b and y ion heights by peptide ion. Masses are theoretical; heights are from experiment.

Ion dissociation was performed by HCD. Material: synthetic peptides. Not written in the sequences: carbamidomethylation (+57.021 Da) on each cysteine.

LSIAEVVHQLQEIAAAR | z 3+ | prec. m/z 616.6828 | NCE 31
175.119 = 14 <y1> | 201.123 = 52 <b2>
246.156 = 6 <y2> | 314.207 = 8 <b3>
317.193 = 10 <y3> | 385.245 = 5 <b4>
388.230 = 32 <y4> | 501.314 = 22 <y5>
568.812 = 78 <y10++> | 609.846 = 4 <b11++>
618.346 = 38 <y11++> | 630.357 = 34 <y6>
667.881 = 26 <y12++> | 732.402 = 35 <y13++>
758.416 = 41 <y7> | 767.920 = 100 <y14++>
824.462 = 46 <y15++> | 849.483 = 4 <b8>
867.979 = 45 <y16++> | 871.500 = 67 <y8>
977.541 = 9 <b9> | 999.558 = 70 <y9>
1136.617 = 47 <y10> | 1235.686 = 16 <y11>

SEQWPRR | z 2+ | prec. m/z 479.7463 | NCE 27
175.119 = 51 <y1> | 217.082 = 28 <b2>
307.680 = 10 <y4++> | 345.140 = 34 <b3>
371.709 = 100 <y5++> | 428.273 = 36 <y3>
436.230 = 8 <y6++> | 531.220 = 9 <b4>
614.352 = 7 <y4> | 742.411 = 7 <y5>
784.374 = 33 <b6>

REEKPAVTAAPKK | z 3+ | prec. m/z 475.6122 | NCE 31
147.113 = 67 <y1> | 222.152 = 1 <y4++>
257.671 = 1 <y5++> | 272.148 = 3 <b4++>
275.208 = 8 <y2> | 286.151 = 7 <b2>
308.195 = 8 <y6++> | 320.674 = 24 <b5++>
356.193 = 55 <b6++> | 357.729 = 4 <y7++>
372.261 = 62 <y3> | 405.727 = 83 <b7++>
415.194 = 24 <b3> | 441.774 = 30 <y9++>
443.298 = 25 <y4> | 456.251 = 17 <b8++>
491.769 = 20 <b9++> | 505.821 = 1 <y10++>
514.335 = 39 <y5> | 527.288 = 41 <b10++>
543.289 = 66 <b4> | 570.343 = 1 <y11++>
575.814 = 10 <b11++> | 615.382 = 100 <y6>
639.862 = 22 <b12++> | 711.378 = 13 <b6>
714.451 = 29 <y7> | 785.488 = 14 <y8>
810.447 = 8 <b7> | 882.541 = 6 <y9>
911.495 = 1 <b8> | 982.532 = 6 <b9>
1053.569 = 33 <b10>

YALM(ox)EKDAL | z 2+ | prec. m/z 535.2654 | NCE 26
132.102 = 37 <y1> | 203.139 = 12 <y2>
235.108 = 100 <b2> | 318.166 = 2 <y3>
348.192 = 16 <b3> | 361.673 = 4 <y6++>
418.215 = 94 <y7++> | 434.199 = 16 <b7++>
446.261 = 15 <y4> | 453.734 = 14 <y8++>
469.718 = 32 <b8++> | 495.227 = 11 <b4>
575.304 = 35 <y5> | 624.270 = 6 <b5>
722.339 = 75 <y6> | 752.365 = 4 <b6>
835.423 = 97 <y7> | 867.392 = 17 <b7>
906.460 = 41 <y8> | 938.429 = 40 <b8>

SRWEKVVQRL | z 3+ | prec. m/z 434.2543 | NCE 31
132.102 = 4 <y1> | 244.140 = 15 <b2>
258.169 = 2 <y4++> | 288.203 = 5 <y2>
393.716 = 23 <b6++> | 416.262 = 37 <y3>
430.220 = 9 <b3> | 443.251 = 3 <b7++>
515.330 = 100 <y4> | 559.262 = 42 <b4>
614.398 = 41 <y5> | 687.357 = 50 <b5>
742.493 = 5 <y6> | 786.426 = 6 <b6>

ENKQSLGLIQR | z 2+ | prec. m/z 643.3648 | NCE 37
175.119 = 19 <y1> | 244.093 = 3 <b2>
303.178 = 11 <y2> | 372.188 = 3 <b3>
416.262 = 11 <y3> | 500.246 = 5 <b4>
521.822 = 8 <y9++> | 529.346 = 5 <y4>
586.367 = 47 <y5> | 587.278 = 1 <b5>
699.451 = 26 <y6> | 786.483 = 100 <y7>
914.542 = 64 <y8> | 1042.637 = 8 <y9>

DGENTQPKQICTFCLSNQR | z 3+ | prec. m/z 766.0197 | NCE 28
175.119 = 13 <y1> | 303.178 = 13 <y2>
417.220 = 13 <y3> | 499.731 = 15 <b9++>
504.252 = 56 <y4> | 517.189 = 16 <b5>
593.261 = 15 <y9++> | 617.337 = 53 <y5>
645.247 = 16 <b6> | 760.346 = 38 <b13++>
777.367 = 100 <y6> | 826.406 = 83 <y13++>
924.436 = 69 <y7> | 940.959 = 13 <y15++>
997.980 = 28 <y16++> | 998.454 = 43 <b9>
1025.483 = 60 <y8> | 1111.538 = 17 <b10>
1185.514 = 44 <y9>

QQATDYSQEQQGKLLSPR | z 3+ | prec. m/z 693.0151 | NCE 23
257.124 = 17 <b2> | 272.172 = 4 <y2>
328.162 = 4 <b3> | 359.204 = 9 <y3>
385.748 = 7 <y7++> | 449.777 = 5 <y8++>
472.288 = 6 <y4> | 513.806 = 8 <y9++>
544.236 = 1 <b5> | 578.328 = 15 <y10++>
585.372 = 6 <y5> | 642.357 = 23 <y11++>
685.873 = 100 <y12++> | 767.405 = 77 <y13++>
770.488 = 4 <y7> | 824.918 = 95 <y14++>
875.442 = 75 <y15++> | 898.547 = 2 <y8>
903.437 = 1 <b16++> | 910.961 = 93 <y16++>
974.990 = 3 <y17++>